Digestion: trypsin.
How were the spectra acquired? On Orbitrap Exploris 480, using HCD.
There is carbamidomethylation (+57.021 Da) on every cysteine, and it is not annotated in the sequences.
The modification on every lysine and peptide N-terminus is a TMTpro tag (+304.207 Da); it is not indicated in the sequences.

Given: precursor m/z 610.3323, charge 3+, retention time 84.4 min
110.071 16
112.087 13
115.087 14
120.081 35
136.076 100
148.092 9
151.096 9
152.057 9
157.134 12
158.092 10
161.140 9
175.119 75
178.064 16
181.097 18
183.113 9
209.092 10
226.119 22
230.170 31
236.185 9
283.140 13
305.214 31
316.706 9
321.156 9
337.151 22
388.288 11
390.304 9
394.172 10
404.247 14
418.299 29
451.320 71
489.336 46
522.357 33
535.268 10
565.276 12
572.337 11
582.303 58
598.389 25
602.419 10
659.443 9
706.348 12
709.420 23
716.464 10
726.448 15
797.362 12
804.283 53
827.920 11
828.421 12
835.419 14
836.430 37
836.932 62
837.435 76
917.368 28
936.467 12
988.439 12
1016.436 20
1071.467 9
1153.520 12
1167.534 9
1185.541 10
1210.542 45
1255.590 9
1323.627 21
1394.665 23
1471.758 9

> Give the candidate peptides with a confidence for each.
LALGGCTNRPFYR (very strong)

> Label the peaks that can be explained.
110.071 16 n/a
112.087 13 imm R-NH3
115.087 14 n/a
120.081 35 imm F
136.076 100 imm Y
148.092 9 n/a
151.096 9 n/a
152.057 9 n/a
157.134 12 n/a
158.092 10 y1-NH3
161.140 9 n/a
175.119 75 y1
178.064 16 n/a
181.097 18 n/a
183.113 9 n/a
209.092 10 n/a
226.119 22 n/a
230.170 31 n/a
236.185 9 n/a
283.140 13 y4-NH3 2+
305.214 31 cleaved tag
316.706 9 n/a
321.156 9 y2-NH3
337.151 22 n/a
388.288 11 n/a
390.304 9 a1
394.172 10 n/a
404.247 14 n/a
418.299 29 b1
451.320 71 n/a
489.336 46 b2
522.357 33 n/a
535.268 10 n/a
565.276 12 y4-NH3
572.337 11 n/a
582.303 58 y4
598.389 25 n/a
602.419 10 b3
659.443 9 b4
706.348 12 y12 2+
709.420 23 n/a
716.464 10 b5
726.448 15 n/a
797.362 12 n/a
804.283 53 n/a
827.920 11 n/a
828.421 12 n/a
835.419 14 y6-NH3
836.430 37 n/a
836.932 62 n/a
837.435 76 n/a
917.368 28 n/a
936.467 12 y7-NH3
988.439 12 n/a
1016.436 20 n/a
1071.467 9 n/a
1153.520 12 y9-NH3
1167.534 9 n/a
1185.541 10 n/a
1210.542 45 y10-NH3
1255.590 9 n/a
1323.627 21 y11-NH3
1394.665 23 y12-NH3
1471.758 9 n/a